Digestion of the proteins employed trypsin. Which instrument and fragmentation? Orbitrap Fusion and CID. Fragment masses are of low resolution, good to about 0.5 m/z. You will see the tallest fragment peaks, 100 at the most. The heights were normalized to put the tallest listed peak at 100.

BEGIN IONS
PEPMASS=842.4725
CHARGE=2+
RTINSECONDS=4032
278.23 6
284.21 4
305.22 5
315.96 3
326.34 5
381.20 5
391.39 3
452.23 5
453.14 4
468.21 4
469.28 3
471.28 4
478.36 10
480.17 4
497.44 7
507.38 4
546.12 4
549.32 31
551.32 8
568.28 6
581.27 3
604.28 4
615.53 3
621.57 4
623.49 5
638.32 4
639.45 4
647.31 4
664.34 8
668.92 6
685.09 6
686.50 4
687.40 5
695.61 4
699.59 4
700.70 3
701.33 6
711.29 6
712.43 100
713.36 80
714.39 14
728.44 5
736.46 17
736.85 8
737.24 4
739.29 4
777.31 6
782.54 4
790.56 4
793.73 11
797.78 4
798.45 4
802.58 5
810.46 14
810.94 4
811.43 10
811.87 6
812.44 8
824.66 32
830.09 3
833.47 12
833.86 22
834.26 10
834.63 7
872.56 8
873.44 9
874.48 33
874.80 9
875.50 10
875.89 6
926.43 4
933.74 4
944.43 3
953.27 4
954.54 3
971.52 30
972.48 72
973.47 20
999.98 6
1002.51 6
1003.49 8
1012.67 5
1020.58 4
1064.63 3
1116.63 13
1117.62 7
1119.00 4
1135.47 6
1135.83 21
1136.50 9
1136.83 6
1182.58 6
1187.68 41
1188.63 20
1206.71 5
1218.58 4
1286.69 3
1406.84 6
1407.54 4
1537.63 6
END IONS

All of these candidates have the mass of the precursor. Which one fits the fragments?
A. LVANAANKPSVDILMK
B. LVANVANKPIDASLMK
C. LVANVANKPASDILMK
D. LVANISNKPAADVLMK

Result: B, LVANVANKPIDASLMK.

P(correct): 0.99
Fragment annotation: 278.23 y2, 284.21 b3, 381.20 b4-NH3, 391.39 y3, 478.36 y4, 497.44 b5, 549.32 y5, 551.32 b6-NH3, 568.28 b6, 647.31 y6-NH3, 664.34 y6, 736.46 y14++, 782.54 a8, 810.46 b8, 833.47 prec-H2O++, 874.48 y8, 1020.58 b10, 1116.63 y10, 1135.83 b11, 1187.68 y11, 1188.63 y11 isotope, 1206.71 b12, 1286.69 y12, 1406.84 b14